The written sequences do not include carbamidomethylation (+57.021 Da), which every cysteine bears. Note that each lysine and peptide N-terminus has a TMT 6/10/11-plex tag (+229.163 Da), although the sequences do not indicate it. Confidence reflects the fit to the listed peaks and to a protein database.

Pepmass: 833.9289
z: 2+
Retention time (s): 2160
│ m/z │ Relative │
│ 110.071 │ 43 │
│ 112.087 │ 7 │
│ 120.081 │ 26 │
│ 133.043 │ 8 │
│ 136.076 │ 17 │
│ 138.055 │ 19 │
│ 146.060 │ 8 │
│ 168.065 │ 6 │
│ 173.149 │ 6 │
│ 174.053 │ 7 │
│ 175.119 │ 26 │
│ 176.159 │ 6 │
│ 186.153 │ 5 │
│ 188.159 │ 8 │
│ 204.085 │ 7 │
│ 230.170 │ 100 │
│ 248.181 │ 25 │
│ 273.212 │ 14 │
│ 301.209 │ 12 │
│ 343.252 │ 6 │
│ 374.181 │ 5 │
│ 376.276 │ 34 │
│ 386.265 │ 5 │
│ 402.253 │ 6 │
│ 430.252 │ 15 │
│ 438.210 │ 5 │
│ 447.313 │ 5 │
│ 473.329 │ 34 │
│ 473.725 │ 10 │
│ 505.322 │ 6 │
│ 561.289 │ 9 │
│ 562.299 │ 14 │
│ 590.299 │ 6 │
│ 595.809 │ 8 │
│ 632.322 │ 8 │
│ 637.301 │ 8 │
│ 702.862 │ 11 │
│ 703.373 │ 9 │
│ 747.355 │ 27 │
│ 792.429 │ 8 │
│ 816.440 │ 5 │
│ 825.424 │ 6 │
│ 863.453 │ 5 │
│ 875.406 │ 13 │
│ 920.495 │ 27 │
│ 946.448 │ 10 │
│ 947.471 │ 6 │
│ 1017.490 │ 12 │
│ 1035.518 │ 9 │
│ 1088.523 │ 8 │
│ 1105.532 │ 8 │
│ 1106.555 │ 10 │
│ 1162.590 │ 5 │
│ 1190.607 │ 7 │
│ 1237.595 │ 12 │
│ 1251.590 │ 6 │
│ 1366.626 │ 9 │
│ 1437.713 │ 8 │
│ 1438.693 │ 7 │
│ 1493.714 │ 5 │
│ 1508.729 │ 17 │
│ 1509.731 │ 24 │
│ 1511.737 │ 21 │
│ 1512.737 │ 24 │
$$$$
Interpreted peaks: 175.119 y1+ | 792.429 y7+ | 920.495 y8+ | 1035.518 y9+ | 1106.555 y10+ | 1237.595 y11+ | 1366.626 y12+ | 301.209 b1+ | 430.252 b2+ | 561.289 b3+ | 632.322 b4+ | 747.355 b5+ | 875.406 b6+ | 946.448 b7+ | 1017.490 b8+ | 1088.523 b9+ | 562.299 y4-NH3+ | 273.212 a1+ | 402.253 a2+ | 112.087 imm R-NH3 | 230.170 whole tag
ID: AEMADQAAAW[Trp->Kynurenin]LTR
Match probability: 85%
Formula: C68[13C]4H116N19[15N]O23S
Calculated monoisotopic mass: 1665.8347 Da
Backbone bonds with an ion: 10 of 12
Source protein: Complement C4-B (C4B, P0C0L5)
Position in protein: 1279-1291
Species: Homo sapiens
Order not shown by the fragments: W10-T12

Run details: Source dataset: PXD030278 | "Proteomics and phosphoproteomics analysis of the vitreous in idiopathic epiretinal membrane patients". The material is from Homo sapiens. Recorded for this sample: material: vitreous humor. For digestion, trypsin was used. The peptide ions were fragmented by HCD; the mass spectrometer was Orbitrap Exploris 480.